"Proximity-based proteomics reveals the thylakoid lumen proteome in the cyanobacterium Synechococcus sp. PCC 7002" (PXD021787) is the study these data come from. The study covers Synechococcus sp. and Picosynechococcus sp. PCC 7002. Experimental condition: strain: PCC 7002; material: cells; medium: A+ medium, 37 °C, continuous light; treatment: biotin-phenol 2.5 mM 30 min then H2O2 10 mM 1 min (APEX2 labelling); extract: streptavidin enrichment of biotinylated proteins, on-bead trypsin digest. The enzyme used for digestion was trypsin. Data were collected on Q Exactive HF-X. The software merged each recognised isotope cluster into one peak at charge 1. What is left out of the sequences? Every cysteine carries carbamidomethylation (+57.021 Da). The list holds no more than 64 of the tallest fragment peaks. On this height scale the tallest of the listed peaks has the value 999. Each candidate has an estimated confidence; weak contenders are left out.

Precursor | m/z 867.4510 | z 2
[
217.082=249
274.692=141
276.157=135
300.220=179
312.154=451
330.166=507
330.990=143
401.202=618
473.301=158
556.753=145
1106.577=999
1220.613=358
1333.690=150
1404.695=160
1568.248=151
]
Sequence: DTIALNPVYDKLDEK (confidence 0.90)
Modified residues: none; Molecular formula: C77H124N18O27; Calculated monoisotopic mass: 1732.8883 Da; Precursor error: -0.5 ppm; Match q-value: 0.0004; Protein match: Carboxyl-terminal-processing protease (ctpA, P42784); Measured neutral mass: 1732.887 Da
Peak labels:
[
217.082=249 b2
274.692=141 unassigned
276.157=135 y2
300.220=179 unassigned
312.154=451 b3-H2O
330.166=507 b3
330.990=143 unassigned
401.202=618 b4
473.301=158 unassigned
556.753=145 unassigned
1106.577=999 y9
1220.613=358 y10
1333.690=150 y11
1404.695=160 unassigned
1568.248=151 unassigned
]